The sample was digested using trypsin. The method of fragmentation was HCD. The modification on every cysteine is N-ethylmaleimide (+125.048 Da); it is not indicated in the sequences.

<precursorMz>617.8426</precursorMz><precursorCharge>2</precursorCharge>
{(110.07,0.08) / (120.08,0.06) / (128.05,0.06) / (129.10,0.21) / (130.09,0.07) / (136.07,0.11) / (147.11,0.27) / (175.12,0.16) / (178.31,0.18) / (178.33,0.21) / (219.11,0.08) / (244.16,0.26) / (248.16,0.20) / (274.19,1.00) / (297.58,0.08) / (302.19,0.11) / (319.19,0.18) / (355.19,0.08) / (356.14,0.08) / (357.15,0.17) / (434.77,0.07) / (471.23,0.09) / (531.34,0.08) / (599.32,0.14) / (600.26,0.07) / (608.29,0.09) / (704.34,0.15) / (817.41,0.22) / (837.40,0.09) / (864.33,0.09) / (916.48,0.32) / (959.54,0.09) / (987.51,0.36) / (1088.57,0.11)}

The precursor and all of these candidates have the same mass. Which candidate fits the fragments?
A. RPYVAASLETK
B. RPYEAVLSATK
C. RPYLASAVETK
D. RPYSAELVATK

Chosen: D (RPYSAELVATK). How many b and y ions match? 4 for A, 6 for B, 4 for C and 8 for D.

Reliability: firm, 99%
Marked peaks:
y1 147.11
y2 248.16
y3 319.19
y5 531.34
b7 817.41
b8 916.48
b9 987.51
b10 1088.57
y1-H2O 129.10
y1-NH3 130.09
imm Y 136.07